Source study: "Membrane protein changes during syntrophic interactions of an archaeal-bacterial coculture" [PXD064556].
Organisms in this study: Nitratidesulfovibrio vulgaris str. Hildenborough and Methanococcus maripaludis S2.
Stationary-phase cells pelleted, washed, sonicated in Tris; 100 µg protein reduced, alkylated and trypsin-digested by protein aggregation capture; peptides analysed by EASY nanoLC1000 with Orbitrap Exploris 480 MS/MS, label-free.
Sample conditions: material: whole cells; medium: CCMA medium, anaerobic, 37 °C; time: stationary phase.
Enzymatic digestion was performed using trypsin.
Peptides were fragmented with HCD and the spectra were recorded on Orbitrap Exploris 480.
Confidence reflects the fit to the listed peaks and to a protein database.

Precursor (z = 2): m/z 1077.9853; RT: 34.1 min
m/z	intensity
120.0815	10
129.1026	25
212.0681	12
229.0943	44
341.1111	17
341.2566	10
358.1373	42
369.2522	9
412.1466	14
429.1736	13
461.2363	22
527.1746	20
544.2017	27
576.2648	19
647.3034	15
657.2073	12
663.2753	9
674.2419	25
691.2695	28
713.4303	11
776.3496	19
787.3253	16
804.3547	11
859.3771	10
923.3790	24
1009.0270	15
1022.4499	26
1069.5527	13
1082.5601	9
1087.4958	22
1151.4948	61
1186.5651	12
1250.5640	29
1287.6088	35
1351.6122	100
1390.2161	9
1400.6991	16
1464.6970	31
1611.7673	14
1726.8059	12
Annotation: 461.2363 -> y5+ | 576.2648 -> y6+ +D | 647.3034 -> y7+ +A | 776.3496 -> y8+ +E | 923.3790 -> y9+ +M[Oxidation] | 1022.4499 -> y10+ +V | 1151.4948 -> y11+ +E | 1250.5640 -> y12+ +V | 1351.6122 -> y13+ +T | 1464.6970 -> y14+ +I | 1611.7673 -> y15+ +F | 1726.8059 -> y16+ +D | 229.0943 -> b2+ +NN | 358.1373 -> b3+ +E | 429.1736 -> b4+ +A | 544.2017 -> b5+ +D | 691.2695 -> b6+ +F | 804.3547 -> b7+ +I | 1087.4958 -> y11-CH4SO+ | 1186.5651 -> y12-CH4SO+ | 1287.6088 -> y13-CH4SO+ | 1400.6991 -> y14-CH4SO+ | 212.0681 -> b2-NH3+ | 341.1111 -> b3-NH3+ | 412.1466 -> b4-NH3+ | 527.1746 -> b5-NH3+ | 674.2419 -> b6-NH3+ | 787.3253 -> b7-NH3+ | 663.2753 -> a6+ | 120.0815 -> imm. F
Peptide matches:
  NNEADFITVEVM[Oxidation]EADGGEKA - 0.99
Mass error: +6.4 ppm | Intensity explained: 86% | Backbone bonds with an ion: 14 of 19 | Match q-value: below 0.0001 | Organism: Nitratidesulfovibrio vulgaris | Residues the ladder does not order: G16-A20